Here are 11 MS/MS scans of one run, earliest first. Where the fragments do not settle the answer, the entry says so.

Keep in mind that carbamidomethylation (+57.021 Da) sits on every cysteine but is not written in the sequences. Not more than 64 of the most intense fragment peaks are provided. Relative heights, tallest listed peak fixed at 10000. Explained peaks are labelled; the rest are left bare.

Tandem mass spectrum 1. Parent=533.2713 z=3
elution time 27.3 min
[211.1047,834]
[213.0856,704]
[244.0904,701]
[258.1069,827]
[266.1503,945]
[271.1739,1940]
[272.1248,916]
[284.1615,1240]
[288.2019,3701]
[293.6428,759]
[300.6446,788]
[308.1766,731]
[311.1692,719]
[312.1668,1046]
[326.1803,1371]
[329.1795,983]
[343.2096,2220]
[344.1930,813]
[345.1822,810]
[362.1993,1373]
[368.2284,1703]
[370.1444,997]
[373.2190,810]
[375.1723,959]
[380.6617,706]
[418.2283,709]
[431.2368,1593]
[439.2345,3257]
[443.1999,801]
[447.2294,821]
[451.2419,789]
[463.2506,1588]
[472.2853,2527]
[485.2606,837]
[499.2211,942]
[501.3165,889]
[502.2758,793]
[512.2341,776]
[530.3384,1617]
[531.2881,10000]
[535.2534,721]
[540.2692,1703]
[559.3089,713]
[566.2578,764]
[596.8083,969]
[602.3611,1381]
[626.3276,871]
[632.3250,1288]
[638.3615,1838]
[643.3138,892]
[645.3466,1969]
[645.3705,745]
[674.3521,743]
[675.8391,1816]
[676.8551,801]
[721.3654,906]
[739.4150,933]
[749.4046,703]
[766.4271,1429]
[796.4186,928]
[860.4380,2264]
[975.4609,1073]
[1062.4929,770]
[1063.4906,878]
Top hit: no peptide assigned

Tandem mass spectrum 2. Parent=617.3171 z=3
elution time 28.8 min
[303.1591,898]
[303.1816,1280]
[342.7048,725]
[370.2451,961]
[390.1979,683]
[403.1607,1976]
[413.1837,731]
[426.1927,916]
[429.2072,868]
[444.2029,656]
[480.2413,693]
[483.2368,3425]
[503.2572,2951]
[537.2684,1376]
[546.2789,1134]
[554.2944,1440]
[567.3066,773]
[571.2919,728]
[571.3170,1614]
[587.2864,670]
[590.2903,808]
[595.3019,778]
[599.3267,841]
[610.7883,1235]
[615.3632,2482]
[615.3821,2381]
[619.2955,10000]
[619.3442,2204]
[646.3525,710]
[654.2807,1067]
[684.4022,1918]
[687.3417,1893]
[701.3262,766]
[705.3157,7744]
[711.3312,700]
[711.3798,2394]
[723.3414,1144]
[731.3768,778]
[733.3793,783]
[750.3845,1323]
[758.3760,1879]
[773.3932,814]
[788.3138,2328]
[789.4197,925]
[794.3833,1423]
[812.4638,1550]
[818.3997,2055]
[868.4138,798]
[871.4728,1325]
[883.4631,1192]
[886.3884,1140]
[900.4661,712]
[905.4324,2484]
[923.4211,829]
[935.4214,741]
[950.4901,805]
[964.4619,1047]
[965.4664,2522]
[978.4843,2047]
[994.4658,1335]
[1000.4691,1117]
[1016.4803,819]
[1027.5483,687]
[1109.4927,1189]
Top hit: no reliable match

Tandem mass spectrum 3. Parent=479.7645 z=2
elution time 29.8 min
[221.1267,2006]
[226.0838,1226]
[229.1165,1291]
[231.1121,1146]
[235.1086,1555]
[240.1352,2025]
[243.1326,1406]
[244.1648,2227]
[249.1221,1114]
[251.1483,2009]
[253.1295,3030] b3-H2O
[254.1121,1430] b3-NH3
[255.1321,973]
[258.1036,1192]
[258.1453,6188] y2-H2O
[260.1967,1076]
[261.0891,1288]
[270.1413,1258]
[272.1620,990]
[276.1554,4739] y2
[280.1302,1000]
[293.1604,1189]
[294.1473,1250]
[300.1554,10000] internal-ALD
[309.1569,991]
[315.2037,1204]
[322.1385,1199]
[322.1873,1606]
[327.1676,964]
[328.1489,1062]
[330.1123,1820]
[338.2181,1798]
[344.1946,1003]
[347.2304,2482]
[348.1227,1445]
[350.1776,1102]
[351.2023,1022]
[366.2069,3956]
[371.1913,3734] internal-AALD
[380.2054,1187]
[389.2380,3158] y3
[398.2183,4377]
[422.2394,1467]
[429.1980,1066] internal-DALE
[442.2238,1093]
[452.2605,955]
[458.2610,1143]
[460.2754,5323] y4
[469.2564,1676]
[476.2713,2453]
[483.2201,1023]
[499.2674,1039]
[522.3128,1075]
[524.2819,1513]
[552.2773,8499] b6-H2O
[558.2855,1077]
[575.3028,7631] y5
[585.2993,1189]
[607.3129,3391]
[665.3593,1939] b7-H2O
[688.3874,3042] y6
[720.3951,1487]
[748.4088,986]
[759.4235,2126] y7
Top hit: QAALDALEK
P(correct): 98%
Mods: none; Monoisotopic mass: 957.5131 Da; Share of listed intensity explained: 45%; Cleavages seen: 6 of 8; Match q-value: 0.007

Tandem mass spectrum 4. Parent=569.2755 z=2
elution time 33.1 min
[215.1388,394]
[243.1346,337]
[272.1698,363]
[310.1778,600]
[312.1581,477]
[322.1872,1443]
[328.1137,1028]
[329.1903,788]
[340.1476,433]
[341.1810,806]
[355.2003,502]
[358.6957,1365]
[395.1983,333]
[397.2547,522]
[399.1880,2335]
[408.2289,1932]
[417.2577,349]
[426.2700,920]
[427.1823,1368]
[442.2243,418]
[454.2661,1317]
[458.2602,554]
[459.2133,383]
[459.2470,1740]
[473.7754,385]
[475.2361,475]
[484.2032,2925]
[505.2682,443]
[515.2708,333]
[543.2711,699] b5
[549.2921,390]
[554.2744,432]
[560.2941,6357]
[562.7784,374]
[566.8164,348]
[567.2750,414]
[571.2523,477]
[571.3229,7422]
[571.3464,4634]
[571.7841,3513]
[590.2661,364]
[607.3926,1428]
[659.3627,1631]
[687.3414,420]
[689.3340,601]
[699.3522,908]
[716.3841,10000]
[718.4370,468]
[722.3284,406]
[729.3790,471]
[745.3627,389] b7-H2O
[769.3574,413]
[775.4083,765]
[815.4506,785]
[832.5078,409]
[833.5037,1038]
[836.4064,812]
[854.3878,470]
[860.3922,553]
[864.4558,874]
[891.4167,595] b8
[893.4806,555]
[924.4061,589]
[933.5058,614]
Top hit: INDLSGYQEV
P(correct): 35%

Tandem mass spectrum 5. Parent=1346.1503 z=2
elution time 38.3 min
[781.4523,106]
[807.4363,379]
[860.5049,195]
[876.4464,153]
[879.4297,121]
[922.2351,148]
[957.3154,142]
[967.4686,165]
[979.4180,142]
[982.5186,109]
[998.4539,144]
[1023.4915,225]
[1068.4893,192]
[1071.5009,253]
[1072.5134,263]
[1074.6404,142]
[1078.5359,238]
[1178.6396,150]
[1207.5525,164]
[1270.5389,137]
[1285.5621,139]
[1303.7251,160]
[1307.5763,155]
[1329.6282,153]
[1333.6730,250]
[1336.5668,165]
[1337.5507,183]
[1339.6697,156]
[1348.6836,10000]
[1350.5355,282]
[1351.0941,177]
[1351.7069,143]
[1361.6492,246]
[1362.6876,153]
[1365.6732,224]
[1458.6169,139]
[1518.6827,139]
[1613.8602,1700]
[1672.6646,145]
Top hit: unknown

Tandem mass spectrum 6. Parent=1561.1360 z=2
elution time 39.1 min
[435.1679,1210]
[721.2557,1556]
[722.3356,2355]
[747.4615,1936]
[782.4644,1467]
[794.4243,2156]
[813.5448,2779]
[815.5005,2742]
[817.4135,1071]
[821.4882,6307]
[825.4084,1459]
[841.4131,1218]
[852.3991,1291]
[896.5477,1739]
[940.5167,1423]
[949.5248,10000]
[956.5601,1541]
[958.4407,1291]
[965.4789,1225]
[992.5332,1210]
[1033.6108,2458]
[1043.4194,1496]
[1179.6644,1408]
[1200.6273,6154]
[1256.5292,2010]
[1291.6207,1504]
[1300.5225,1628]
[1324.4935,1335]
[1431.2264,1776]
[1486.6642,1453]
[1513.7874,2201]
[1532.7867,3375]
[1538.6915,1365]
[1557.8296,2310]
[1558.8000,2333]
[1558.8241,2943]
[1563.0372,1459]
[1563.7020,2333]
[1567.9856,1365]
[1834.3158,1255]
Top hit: unknown

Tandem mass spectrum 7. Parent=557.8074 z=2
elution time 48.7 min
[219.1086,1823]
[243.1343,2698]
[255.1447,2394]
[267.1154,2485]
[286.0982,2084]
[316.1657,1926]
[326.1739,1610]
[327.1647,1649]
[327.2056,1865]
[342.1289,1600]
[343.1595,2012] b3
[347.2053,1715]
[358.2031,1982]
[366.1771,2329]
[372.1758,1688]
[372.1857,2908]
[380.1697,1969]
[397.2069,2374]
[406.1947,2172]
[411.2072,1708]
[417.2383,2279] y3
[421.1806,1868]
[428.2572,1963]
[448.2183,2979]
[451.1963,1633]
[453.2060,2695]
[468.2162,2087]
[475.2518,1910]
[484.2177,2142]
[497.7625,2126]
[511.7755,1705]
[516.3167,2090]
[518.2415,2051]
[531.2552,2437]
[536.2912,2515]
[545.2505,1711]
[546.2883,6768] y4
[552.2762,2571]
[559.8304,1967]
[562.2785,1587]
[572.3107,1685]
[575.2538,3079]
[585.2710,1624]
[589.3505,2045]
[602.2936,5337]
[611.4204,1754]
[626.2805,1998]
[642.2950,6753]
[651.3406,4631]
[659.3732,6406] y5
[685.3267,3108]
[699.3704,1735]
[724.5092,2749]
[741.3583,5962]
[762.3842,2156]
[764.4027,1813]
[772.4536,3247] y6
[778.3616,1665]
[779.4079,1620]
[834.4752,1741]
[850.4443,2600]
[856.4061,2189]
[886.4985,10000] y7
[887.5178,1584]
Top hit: VENLLEELR
P(correct): 80%

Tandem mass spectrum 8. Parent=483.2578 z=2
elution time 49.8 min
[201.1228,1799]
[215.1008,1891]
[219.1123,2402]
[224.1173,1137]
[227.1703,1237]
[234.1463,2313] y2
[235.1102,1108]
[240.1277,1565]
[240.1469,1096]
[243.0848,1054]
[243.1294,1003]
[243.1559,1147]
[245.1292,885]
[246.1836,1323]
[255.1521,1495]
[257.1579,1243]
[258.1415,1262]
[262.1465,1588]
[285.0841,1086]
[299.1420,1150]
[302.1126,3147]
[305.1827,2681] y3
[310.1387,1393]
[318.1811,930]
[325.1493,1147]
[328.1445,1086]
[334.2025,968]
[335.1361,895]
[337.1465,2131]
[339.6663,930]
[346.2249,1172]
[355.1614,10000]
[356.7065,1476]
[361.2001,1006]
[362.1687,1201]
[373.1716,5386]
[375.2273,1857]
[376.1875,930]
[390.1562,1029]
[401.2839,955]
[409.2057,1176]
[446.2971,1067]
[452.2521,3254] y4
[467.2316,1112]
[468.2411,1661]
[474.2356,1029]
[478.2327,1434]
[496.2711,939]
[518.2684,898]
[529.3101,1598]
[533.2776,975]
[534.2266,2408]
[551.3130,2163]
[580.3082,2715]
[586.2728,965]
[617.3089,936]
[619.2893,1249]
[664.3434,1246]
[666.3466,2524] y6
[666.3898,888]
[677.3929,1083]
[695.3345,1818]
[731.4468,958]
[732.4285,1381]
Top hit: LWDVFASK
P(correct): 90%
Mods: none; Monoisotopic mass: 964.5018 Da; Share of listed intensity explained: 10%; Cleavages seen: 4 of 7; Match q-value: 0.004

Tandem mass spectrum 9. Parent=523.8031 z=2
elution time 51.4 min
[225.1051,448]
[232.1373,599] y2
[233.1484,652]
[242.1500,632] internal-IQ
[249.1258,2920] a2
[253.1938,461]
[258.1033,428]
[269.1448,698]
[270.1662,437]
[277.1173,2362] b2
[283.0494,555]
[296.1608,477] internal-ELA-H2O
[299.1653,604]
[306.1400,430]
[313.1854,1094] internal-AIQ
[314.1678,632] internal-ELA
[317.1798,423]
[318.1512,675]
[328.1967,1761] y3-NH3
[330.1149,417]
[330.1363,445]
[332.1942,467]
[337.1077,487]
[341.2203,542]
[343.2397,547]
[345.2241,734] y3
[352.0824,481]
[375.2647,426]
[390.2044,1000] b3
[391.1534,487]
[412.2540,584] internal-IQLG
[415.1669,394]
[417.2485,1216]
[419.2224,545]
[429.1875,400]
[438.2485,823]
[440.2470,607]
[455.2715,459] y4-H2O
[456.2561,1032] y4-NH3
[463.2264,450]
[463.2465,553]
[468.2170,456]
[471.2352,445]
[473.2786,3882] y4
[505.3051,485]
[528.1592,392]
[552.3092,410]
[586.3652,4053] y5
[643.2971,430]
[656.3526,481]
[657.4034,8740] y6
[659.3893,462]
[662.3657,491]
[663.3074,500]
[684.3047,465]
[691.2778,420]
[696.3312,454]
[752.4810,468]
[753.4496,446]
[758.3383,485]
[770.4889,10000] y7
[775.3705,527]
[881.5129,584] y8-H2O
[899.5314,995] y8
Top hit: FELAIQLGR
P(correct): 98%
Mods: none; Monoisotopic mass: 1045.5920 Da; Share of listed intensity explained: 65%; Cleavages seen: 7 of 8; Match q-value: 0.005

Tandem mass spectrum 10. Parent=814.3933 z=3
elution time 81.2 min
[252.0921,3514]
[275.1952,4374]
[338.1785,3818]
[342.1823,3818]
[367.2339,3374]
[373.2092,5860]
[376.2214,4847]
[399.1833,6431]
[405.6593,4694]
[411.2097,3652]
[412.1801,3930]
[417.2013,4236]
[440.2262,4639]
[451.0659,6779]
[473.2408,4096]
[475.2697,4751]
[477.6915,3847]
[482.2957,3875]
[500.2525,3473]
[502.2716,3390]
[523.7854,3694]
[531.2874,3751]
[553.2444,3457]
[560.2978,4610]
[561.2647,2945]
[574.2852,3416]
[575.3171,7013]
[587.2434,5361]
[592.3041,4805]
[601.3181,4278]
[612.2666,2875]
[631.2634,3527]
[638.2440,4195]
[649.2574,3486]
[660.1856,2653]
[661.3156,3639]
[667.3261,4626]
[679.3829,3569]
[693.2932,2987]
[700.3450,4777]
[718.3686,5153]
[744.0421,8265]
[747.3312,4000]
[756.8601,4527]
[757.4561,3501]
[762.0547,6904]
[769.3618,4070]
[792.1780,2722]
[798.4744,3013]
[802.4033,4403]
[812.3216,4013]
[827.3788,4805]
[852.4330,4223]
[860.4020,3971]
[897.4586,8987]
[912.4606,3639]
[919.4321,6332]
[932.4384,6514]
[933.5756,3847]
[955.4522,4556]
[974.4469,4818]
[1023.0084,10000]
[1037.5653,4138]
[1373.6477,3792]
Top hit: unidentified

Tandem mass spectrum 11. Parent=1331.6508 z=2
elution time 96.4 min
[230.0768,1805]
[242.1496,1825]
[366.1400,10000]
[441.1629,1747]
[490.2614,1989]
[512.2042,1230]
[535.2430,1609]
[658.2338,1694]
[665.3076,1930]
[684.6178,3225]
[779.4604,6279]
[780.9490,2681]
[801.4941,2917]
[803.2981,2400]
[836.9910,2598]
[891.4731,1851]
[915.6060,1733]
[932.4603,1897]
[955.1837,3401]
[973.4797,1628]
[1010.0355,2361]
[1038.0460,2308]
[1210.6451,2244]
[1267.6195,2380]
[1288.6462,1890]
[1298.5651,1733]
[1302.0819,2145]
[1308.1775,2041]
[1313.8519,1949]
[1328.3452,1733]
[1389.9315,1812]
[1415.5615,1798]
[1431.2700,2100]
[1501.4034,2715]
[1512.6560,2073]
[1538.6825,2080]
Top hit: unassigned

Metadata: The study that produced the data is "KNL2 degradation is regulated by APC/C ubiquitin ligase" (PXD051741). Source species: Arabidopsis thaliana. Proteins were proteolysed with trypsin. Source instrument: maXis.